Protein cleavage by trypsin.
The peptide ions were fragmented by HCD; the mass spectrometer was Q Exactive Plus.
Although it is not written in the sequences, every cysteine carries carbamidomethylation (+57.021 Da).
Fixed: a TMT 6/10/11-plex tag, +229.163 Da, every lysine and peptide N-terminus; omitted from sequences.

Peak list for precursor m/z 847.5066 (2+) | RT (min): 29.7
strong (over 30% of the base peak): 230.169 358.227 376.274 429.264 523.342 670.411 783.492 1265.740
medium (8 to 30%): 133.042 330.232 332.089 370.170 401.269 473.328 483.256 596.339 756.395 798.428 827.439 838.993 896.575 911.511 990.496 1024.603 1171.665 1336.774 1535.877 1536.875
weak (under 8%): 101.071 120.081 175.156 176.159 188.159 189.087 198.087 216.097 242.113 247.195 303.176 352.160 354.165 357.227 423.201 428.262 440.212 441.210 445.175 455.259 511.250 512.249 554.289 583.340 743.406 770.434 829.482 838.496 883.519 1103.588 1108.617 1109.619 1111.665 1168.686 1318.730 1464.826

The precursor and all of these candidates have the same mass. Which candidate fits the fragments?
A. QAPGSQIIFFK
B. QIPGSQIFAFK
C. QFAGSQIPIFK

A: QAPGSQIIFFK. Ion types: b and y; matched: 17 for A, 6 for B and 6 for C.

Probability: 99%
What each peak is:
376.274 → y_1
523.342 → y_2
670.411 → y_3
783.492 → y_4
896.575 → y_5
1111.665 → y_7
1168.686 → y_8
1265.740 → y_9
1336.774 → y_10
358.227 → b_1
429.264 → b_2
583.340 → b_4
798.428 → b_6
911.511 → b_7
1024.603 → b_8
1171.665 → b_9
1318.730 → b_10
330.232 → a_1
401.269 → a_2
770.434 → a_6
883.519 → a_7
838.496 → prec-H2O++
838.993 → prec-NH3++
198.087 → internal-SQ-H2O
216.097 → internal-SQ
242.113 → internal-PGS
370.170 → internal-PGSQ
483.256 → internal-PGSQI
596.339 → internal-PGSQII
101.071 → imm(Q)
120.081 → imm(F)
230.169 → intact tag